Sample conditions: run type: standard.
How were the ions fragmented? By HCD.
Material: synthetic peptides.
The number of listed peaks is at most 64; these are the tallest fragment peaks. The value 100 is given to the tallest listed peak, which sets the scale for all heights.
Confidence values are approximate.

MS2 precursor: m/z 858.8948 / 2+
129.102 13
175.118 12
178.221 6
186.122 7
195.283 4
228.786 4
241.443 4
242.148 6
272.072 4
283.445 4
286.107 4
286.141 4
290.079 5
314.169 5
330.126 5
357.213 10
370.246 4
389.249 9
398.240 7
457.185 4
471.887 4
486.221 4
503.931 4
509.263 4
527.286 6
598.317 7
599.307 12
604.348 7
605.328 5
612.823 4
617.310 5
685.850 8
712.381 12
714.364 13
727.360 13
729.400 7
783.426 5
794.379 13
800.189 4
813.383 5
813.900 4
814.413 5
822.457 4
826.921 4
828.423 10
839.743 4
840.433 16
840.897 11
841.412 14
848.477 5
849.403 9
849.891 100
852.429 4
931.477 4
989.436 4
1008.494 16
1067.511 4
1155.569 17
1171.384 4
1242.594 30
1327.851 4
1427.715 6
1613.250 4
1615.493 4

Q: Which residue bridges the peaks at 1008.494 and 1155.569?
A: That is a gap of 147.075, so it matches phenylalanine (F) (residue mass 147.068).

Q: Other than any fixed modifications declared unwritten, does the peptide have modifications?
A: Yes. Mods: carbamidomethylation on C2 and carbamidomethylation on C7.

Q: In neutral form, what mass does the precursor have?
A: In daltons, 1715.775, from (m/z − 1.00728) × 2.

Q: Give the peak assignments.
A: 175.118 -> y1, 389.249 -> y3, 604.348 -> y5, 848.477 -> y7, 1008.494 -> y8, 1155.569 -> y9, 1242.594 -> y10, 685.850 -> y11(2+), 1427.715 -> y12, 714.364 -> y12(2+), 794.379 -> y13(2+), 290.079 -> b2, 272.072 -> b2-H2O, 457.185 -> b4-H2O, 849.891 -> p-H2O(2+), 186.122 -> internal GK, 242.148 -> internal QL

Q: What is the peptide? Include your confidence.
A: EC[Carbamidomethyl]GKSFC[Carbamidomethyl]MLSQLTR
Estimated confidence: very high, 99%

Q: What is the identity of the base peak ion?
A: The peak at m/z 849.891 is p-H2O(2+): the whole peptide after loss of water.

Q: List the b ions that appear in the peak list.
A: b2.